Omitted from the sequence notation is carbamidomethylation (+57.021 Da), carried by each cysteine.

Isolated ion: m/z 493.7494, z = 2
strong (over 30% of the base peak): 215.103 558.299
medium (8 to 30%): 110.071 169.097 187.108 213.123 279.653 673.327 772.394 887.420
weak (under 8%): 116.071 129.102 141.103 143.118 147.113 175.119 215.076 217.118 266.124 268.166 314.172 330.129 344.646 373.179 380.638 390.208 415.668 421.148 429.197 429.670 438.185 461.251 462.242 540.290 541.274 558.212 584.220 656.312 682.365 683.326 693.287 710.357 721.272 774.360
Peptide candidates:
1) VDVDPASQR (very strong)
Modifications: none
Formula: C40H67N13O16
Share of listed intensity explained: 83%
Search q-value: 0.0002
Source protein: Aconitate hydratase, mitochondrial (RvY_13534-1, A0A1D1VN69)
Species: Ramazzottius varieornatus
Assigned peaks: 558.30 [y5], 215.10 [b2], 187.11 [a2], 279.65 [y5²⁺], 673.33 [y6], 772.39 [y7], 887.42 [y8], 169.10 [internal PA], 330.13 [internal DVD], 461.25 [y4], 541.27 [y5-NH3], 390.21 [y3], 175.12 [y1], 314.17 [b3], 429.20 [b4], 373.18 [y3-NH3], 540.29 [y5-H2O], 141.10 [internal PA-CO]

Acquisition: The study covers Ramazzottius varieornatus and Hypsibius exemplaris. Conditions of this sample: material: storage cells; treatment: starved 48 h. Protein digestion was performed with trypsin. Data were collected with HCD fragmentation on Orbitrap Exploris 480.